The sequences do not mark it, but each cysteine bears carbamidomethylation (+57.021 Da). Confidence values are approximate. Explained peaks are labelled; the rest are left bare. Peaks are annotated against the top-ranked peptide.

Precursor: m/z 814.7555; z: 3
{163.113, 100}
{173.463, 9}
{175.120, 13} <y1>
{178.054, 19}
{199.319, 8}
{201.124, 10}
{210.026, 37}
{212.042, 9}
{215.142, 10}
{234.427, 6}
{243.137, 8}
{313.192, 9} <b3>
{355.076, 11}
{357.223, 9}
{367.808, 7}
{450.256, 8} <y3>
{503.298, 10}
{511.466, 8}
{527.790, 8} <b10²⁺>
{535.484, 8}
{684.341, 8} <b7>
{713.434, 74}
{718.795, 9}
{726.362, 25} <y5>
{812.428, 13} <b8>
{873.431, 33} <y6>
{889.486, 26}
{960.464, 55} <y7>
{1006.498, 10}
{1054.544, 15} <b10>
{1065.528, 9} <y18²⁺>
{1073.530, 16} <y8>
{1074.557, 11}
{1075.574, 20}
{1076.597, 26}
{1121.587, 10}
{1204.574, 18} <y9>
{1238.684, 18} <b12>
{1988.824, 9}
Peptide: LAQAGNEKLELAMLSFFEQFR - 99%
Mods: none | Intensity explained: 35% | Bonds covered: 11 of 20 | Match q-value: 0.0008 | Taxon: Homo sapiens | Observed mass: 2441.245 Da

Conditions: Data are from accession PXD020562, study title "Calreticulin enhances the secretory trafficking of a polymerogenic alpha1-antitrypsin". This sample is of Homo sapiens origin. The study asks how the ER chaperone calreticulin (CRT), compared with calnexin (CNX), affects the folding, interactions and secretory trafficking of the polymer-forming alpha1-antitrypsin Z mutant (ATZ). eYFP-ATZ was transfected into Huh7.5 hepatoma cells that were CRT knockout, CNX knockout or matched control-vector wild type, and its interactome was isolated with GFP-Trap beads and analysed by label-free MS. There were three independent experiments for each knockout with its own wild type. Experimental condition: strain: Huh7.5; material: hepatoma cells; treatment: transfected with eYFP-ATZ; extract: GFP-Trap pull-down of eYFP-ATZ. Enzymatic digestion was performed using trypsin. Spectra were acquired by HCD fragmentation.